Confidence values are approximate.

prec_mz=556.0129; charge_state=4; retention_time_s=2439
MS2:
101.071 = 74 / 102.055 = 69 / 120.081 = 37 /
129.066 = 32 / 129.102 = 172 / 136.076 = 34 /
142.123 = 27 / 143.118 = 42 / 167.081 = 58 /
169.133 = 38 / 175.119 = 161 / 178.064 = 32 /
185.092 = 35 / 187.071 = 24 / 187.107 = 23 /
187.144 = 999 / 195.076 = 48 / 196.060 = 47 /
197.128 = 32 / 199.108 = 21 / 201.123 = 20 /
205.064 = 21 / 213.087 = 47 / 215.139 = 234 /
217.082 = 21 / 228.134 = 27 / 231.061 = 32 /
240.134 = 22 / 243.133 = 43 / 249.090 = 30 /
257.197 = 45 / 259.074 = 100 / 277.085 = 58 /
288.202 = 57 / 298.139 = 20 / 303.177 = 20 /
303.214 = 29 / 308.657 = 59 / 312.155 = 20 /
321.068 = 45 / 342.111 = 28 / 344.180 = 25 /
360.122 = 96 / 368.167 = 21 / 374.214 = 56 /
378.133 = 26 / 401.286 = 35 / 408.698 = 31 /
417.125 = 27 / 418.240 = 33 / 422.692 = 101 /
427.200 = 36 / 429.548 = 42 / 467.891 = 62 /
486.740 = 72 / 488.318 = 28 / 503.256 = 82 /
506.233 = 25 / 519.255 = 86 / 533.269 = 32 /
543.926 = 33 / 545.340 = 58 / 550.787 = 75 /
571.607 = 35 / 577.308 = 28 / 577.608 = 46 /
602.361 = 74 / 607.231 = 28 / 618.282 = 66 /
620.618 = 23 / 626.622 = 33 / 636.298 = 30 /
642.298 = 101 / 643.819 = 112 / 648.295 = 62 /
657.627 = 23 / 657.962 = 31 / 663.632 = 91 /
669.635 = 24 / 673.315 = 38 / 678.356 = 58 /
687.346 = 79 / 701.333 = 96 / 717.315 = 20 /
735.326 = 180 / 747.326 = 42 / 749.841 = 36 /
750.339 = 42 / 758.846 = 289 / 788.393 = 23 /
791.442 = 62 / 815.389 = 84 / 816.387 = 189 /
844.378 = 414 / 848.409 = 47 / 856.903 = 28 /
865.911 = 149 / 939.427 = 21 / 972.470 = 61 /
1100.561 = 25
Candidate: TLEM(ox)TLDDGEKKPEDEAQR (confidence 99%)
Chemical formula: C90H149N25O38S | Order not shown by the fragments: T1-L2, G9-E10
What each peak is: 101.071 Imm-Q; 102.055 Imm-E; 175.119 y1; 187.071 int(GE); 187.144 a2; 197.128 b2-H2O; 215.139 b2; 231.061 int(DD); 243.133 int(LE); 249.090 int(M(ox)T); 257.197 int(KK); 259.074 int(EM(ox)-H2O); 277.085 int(EM(ox)); 303.177 y2; 344.180 b3; 360.122 int(EM(ox)T-H2O); 374.214 y3; 378.133 int(EM(ox)T); 417.125 int(DDGE); 422.692 y7++; 429.548 y11+++; 467.891 y12+++; 486.740 y8++; 503.256 y4; 506.233 y13+++; 543.926 y14+++; 550.787 y9++; 577.608 y15+++; 618.282 y5; 626.622 y16+++; 643.819 y11++; 669.635 y17+++; 701.333 y12++; 747.326 y6; 749.841 y13-H2O++; 750.339 y13-NH3++; 758.846 y13++; 815.389 y14++; 844.378 y7; 856.903 y15-H2O++; 865.911 y15++; 939.427 y16++; 972.470 y8; 1100.561 y9

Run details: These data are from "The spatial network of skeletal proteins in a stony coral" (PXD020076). Sample: Stylophora pistillata. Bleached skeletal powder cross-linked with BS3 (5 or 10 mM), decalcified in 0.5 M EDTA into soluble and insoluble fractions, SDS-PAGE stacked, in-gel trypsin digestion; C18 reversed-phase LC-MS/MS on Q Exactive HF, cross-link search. The sample: material: skeleton (cleaned skeletal powder); treatment: BS3 cross-linking; extract: EDTA-insoluble skeletal organic matrix. Proteins were subjected to digestion with trypsin. Measured on Q Exactive HF.